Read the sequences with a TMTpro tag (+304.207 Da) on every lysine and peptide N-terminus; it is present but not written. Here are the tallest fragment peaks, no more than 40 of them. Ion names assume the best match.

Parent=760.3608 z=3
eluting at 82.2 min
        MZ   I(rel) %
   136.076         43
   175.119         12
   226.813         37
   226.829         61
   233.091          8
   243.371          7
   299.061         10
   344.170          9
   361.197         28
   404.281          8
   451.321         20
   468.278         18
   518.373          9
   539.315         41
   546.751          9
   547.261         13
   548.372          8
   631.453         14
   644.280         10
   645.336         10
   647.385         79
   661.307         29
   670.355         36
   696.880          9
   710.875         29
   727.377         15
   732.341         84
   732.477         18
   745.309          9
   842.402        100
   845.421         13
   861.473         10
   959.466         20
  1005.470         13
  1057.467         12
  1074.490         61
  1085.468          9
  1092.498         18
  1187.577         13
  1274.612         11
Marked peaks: {"y1": 175.119, "y2": 361.197, "y4": 547.261, "y5": 661.307, "y6": 732.341, "y7": 845.421, "y8": 959.466, "y9": 1074.490, "y10": 1187.577, "y11": 1274.612, "b1": 468.278, "b2": 539.315, "b3": 670.355, "b4": 727.377, "b5": 842.402, "b6": 1005.470, "b7": 1092.498, "y2-NH3": 344.170, "y5-NH3": 644.280, "y9-NH3": 1057.467, "imm(Y)": 136.076}
Rank 1: YAMGDYSLDNLANGEWR
Confidence in the match: very high, 99%
Modified residues: only the fixed ones | Molecular formula: C94[13C]7H148N24[15N]2O32S | Explained intensity: 62% | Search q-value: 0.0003 | Neutral mass: 2278.061 Da

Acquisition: The protease used was trypsin. Recorded on Orbitrap Fusion Lumos.